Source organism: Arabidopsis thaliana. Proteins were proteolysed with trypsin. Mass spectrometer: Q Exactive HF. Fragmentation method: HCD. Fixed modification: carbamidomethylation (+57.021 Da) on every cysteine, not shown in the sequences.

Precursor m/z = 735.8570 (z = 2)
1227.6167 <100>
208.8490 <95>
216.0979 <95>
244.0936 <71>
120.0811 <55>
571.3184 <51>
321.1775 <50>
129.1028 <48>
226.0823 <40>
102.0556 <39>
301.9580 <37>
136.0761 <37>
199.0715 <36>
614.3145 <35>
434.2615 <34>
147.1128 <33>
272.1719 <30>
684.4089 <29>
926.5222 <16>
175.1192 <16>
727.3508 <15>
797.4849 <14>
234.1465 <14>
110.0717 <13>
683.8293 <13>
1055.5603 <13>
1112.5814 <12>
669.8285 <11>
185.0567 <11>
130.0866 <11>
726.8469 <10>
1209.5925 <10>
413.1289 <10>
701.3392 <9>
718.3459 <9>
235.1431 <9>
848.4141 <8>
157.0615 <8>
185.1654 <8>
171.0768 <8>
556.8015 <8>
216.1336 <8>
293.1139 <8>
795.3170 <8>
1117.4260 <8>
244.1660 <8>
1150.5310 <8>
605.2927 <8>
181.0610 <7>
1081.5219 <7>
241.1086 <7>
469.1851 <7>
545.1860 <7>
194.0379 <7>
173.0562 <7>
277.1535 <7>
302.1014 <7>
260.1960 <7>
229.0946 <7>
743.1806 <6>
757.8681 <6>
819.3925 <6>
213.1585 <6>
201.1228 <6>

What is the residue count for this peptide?
The peptide has 13 residues.

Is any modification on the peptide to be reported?
Yes, this peptide carries deamidation on N3.

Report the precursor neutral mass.
Mass (neutral) 1469.699 Da, computed as (m/z − 1.00728) × 2.

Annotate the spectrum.
1227.6167 [y11], 216.0979 [a2], 244.0936 [b2], 571.3184 [y5], 321.1775 [y3], 129.1028 [y1-H2O], 226.0823 [b2-H2O], 102.0556 [Imm-E], 614.3145 [y11++], 434.2615 [y4], 147.1128 [y1], 684.4089 [y6], 926.5222 [y8], 727.3508 [parent-NH3++], 797.4849 [y7], 234.1465 [y2], 110.0717 [Imm-H], 1055.5603 [y9], 1112.5814 [y10], 669.8285 [y12-H2O++], 130.0866 [y1-NH3], 726.8469 [parent-H2O++], 1209.5925 [y11-H2O], 556.8015 [y10++], 216.1336 [y2-H2O], 1150.5310 [b10], 545.1860 [b5], 173.0562 [internal N(deam)G], 201.1228 [internal LS]

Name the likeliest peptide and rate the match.
NEN(deam)GEELLHLSSK (0.99)

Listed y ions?
y1, y2, y3, y4, y5, y6, y7, y8, y9, y10 and y11.